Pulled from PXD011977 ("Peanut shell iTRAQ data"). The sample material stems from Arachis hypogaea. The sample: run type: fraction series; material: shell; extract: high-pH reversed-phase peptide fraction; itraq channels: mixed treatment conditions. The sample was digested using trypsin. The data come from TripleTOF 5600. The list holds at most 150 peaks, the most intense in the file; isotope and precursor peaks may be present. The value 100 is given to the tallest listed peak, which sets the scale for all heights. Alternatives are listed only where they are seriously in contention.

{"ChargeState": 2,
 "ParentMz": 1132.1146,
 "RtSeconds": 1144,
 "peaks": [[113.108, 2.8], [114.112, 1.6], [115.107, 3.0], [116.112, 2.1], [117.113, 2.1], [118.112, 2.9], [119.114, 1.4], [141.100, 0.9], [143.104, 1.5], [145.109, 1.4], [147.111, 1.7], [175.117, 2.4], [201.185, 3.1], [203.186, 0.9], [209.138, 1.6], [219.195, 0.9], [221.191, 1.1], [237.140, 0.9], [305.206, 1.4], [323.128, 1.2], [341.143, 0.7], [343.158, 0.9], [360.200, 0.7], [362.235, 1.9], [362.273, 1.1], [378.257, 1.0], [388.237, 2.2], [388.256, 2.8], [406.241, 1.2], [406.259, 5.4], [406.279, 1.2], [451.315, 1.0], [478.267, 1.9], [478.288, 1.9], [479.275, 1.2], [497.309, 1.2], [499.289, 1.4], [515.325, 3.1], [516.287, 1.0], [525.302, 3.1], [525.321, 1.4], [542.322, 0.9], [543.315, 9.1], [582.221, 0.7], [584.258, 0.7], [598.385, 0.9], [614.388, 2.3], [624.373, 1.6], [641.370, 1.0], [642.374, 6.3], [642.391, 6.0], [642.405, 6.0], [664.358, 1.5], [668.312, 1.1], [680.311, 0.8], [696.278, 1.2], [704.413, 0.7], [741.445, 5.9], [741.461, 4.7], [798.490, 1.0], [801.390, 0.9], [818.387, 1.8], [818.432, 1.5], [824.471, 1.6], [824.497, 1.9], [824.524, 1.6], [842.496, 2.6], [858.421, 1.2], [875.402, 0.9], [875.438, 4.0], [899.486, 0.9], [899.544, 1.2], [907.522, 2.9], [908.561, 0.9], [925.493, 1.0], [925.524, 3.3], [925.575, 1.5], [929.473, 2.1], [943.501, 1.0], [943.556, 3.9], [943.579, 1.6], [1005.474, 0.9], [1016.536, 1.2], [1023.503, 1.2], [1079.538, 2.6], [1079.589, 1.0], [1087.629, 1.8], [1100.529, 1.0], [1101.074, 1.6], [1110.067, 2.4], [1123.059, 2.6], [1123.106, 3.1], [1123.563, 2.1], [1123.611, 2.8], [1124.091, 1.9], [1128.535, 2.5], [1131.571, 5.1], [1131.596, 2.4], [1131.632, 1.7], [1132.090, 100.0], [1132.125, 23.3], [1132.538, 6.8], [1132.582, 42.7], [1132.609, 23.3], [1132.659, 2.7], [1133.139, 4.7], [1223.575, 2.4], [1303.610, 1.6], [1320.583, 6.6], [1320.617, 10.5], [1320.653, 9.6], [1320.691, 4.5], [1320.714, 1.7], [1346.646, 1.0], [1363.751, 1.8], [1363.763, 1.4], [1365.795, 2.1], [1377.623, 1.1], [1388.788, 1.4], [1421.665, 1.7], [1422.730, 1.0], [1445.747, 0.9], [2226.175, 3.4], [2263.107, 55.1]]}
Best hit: [+304.2054]-THVVTTPGSGFGPGGEGFVR
Chance of being right: 99%
PTMs: an iTRAQ 8-plex tag on the N-terminus | Precursor error: +19.7 ppm | Matched intensity: 49% | Cleavages seen: 12 of 19 | Observed mass: 2262.215 Da
Peak annotations: 175.12 [y(1)]; 478.27 [y(4)]; 875.44 [y(9)]; 1079.54 [y(11)]; 1223.58 [y(13)]; 1320.62 [y(14)]; 1421.67 [y(15)]; 929.47 [y(19)++]; 406.26 [b(1)]; 543.32 [b(2)]; 642.39 [b(3)]; 741.46 [b(4)]; 842.50 [b(5)]; 943.56 [b(6)]; 1445.75 [b(12)]; 801.39 [y(8)-NH3]; 858.42 [y(9)-NH3]; 1005.47 [y(10)-NH3]; 1303.61 [y(14)-NH3]; 525.30 [b(2)-H2O]; 624.37 [b(3)-H2O]; 824.50 [b(5)-H2O]; 925.52 [b(6)-H2O]; 378.26 [a(1)]; 515.33 [a(2)]; 614.39 [a(3)]; 1123.11 [parent-H2O++]; 1132.09 [parent++]; 341.14 [internal PGGE]; 343.16 [internal TPGS]; 113.11 [tag reporter]; 114.11 [tag reporter]; 115.11 [tag reporter]; 116.11 [tag reporter]; 117.11 [tag reporter]; 118.11 [tag reporter]; 119.11 [tag reporter]; 479.28 [y(4) iso1]; 1123.61 [parent-H2O++ iso1]; 1132.58 [parent++ iso1]